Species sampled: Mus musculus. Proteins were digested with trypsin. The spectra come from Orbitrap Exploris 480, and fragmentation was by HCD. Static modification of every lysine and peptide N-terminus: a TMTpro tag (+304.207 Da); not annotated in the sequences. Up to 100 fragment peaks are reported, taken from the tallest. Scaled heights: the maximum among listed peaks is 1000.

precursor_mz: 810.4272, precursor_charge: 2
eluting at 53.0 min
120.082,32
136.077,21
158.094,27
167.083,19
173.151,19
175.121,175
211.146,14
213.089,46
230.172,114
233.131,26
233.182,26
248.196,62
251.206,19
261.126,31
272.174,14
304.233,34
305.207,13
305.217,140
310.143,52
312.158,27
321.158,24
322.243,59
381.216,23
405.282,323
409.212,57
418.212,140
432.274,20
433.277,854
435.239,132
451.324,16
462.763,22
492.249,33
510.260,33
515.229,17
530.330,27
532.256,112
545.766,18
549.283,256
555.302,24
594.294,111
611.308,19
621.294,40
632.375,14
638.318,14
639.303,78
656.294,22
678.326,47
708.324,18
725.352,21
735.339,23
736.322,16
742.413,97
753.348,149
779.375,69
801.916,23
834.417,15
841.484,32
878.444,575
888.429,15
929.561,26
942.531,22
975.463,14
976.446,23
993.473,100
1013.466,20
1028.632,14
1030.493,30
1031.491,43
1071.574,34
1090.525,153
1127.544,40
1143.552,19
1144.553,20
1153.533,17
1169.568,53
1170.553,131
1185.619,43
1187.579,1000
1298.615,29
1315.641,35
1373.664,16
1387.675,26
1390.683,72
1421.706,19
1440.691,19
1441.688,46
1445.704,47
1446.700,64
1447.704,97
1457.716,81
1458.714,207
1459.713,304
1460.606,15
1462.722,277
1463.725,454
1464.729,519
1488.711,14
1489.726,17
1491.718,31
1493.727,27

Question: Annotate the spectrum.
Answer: 175.121 -> y1 +R, 435.239 -> y3 +PY, 549.283 -> y4 +N, 678.326 -> y5 +E, 779.375 -> y6 +T, 878.444 -> y7 +V, 993.473 -> y8 +D, 1090.525 -> y9 +P, 545.766 -> y9(2+), 1187.579 -> y10 +P, 594.294 -> y10(2+), 433.277 -> b1 +Q, 530.330 -> b2 +P, 742.413 -> b4 +PD, 841.484 -> b5 +V, 942.531 -> b6 +T, 1071.574 -> b7 +E, 1185.619 -> b8 +N, 158.094 -> y1-NH3, 321.158 -> y2-NH3, 418.212 -> y3-NH3, 532.256 -> y4-NH3, 975.463 -> y8-H2O, 976.446 -> y8-NH3, 1169.568 -> y10-H2O, 1170.553 -> y10-NH3, 405.282 -> a1, 801.916 -> p-NH3(2+), 213.089 -> internal PD, 233.131 -> internal PY-CO, 261.126 -> internal PY, 310.143 -> internal PPD, 312.158 -> internal PDV, 409.212 -> internal PPDV, 510.260 -> internal PPDVT, 639.303 -> internal PPDVTE, 656.294 -> internal PDVTEN, 136.077 -> imm(Y), 305.217 -> whole tag

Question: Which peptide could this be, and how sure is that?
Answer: QPPDVTENPYR
Confidence: firm, 99%

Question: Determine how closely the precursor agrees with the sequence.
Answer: The calculated m/z is 810.4211, so the error is +7.6 ppm.

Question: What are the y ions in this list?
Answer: y1, y3, y4, y5, y6, y7, y8, y9 and y10.